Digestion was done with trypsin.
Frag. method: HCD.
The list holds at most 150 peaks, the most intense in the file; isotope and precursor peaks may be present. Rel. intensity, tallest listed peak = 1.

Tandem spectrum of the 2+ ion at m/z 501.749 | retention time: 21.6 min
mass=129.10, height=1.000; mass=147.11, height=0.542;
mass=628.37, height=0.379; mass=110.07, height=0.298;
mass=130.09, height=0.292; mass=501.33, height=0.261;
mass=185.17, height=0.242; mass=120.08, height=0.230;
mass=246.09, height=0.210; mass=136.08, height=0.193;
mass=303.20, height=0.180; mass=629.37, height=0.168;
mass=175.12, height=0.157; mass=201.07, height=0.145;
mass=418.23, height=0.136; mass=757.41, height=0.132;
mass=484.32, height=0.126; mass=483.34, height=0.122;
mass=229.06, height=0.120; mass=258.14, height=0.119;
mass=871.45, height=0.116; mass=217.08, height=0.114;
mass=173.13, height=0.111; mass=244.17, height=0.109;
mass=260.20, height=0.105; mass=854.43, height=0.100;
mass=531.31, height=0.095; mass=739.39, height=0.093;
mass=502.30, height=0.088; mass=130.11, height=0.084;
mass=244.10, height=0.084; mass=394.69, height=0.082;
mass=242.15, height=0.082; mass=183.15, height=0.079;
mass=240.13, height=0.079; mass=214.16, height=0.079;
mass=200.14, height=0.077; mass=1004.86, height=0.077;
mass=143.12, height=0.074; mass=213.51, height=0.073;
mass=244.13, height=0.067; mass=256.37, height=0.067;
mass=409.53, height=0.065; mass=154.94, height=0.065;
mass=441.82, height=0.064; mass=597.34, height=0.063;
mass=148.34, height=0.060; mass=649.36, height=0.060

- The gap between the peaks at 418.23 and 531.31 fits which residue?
  gap=113.08; residue=leucine or isoleucine (L/I); residue mass=113.08

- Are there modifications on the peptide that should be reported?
  Modifications to report: none.

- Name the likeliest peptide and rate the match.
  MNEPIDGVK
Confidence in the match: 0.99
Lower-ranked matches: none

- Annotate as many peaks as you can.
  y1-H2O+ at 129.10, y1-NH3+ at 130.09, y1-H2O+ isotope at 130.11, y1+ at 147.11, b2-NH3+ at 229.06, b2+ at 246.09, y3+ at 303.20, y4+ at 418.23, y5+ at 531.31, y6+ at 628.37, y6+ isotope at 629.37, y7-H2O+ at 739.39, y7+ at 757.41, y8-NH3+ at 854.43, y8+ at 871.45